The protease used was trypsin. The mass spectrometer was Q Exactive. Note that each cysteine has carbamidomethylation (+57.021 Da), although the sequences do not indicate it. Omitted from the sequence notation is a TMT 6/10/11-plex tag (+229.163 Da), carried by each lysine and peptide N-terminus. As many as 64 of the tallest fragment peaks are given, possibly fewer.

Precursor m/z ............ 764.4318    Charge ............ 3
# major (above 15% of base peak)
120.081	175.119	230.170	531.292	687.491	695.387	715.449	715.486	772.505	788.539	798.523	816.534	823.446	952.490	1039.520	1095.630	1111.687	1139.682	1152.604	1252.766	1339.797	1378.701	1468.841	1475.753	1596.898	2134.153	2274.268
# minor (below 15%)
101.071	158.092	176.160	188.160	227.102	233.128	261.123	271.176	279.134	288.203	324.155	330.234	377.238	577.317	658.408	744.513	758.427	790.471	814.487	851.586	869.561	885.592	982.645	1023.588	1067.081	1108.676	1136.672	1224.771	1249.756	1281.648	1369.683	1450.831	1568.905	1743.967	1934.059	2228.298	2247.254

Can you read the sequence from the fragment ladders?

Taking the precursor at m/z 764.4318 with its charge of 3+, we get a neutral mass of 2290.274 Da.

y series, C-terminal end first, starting from the mass of water plus a proton (19.018):
y1 175.119: +156.101 = R
y2 288.203: +113.084 = L/I
y? 695.387: +407.184 = a gap, not read here
y? 823.446: +128.059 = Q
y? 952.490: +129.044 = E
y? 1039.520: +87.030 = S
y? 1152.604: +113.084 = L/I
y? 1281.648: +129.044 = E
y? 1378.701: +97.053 = P
y? 1475.753: +97.052 = P
y? 1934.059: +458.306 = maybe K(+229.16) + T; order not shown
MH+ - last y ion: 357.22 = Q with the terminal +229.16

Series: b; read from: N-terminus; start: a proton (1.007):
b2 715.486: +714.479 = maybe K(+229.16) + Q, after taking off the terminal +229.16; order not shown
b3 816.534: +101.048 = T
b? 1139.682: +323.148 = maybe H + W; order not shown
b? 1252.766: +113.084 = L/I
b? 1339.797: +87.031 = S
b? 1468.841: +129.044 = E
b? 1596.898: +128.057 = Q
b? 1743.967: +147.069 = F

Between the cleavages of b 715.486 and y 1934.059, by the precursor mass: 357.26 = K(+229.16)
Between the cleavages of b 1743.967 and y 288.203, by the precursor mass: 260.12 = maybe L/I + M(+15.99), or P + Y; order not shown

From these steps alone: QKTPPELSEQF<260.12>LR. L = Leu or Ile.

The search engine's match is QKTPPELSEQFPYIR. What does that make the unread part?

260.12 Da is PY, whose residues add up to 260.116.
Total: 2290.273 Da calculated, 2290.274 Da from the precursor.

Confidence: 0.99
Interpreted peaks: 175.119 (y1) | 288.203 (y2) | 695.387 (y5) | 823.446 (y6) | 952.490 (y7) | 1039.520 (y8) | 1152.604 (y9) | 1281.648 (y10) | 1378.701 (y11) | 1475.753 (y12) | 1934.059 (y14) | 715.486 (b2) | 816.534 (b3) | 1139.682 (b6) | 1252.766 (b7) | 1339.797 (b8) | 1468.841 (b9) | 1596.898 (b10) | 1743.967 (b11) | 158.092 (y1-NH3) | 271.176 (y2-NH3) | 531.292 (y4-NH3) | 798.523 (b3-H2O) | 1450.831 (b9-H2O) | 330.234 (a1) | 687.491 (a2) | 788.539 (a3) | 1111.687 (a6) | 1224.771 (a7) | 1568.905 (a10) | 758.427 (prec-H2O+++) | 227.102 (int. PE) | 233.128 (int. PY-CO) | 261.123 (int. PY) | 324.155 (int. PPE) | 101.071 (immonium Q) | 120.081 (immonium F) | 230.170 (whole tag)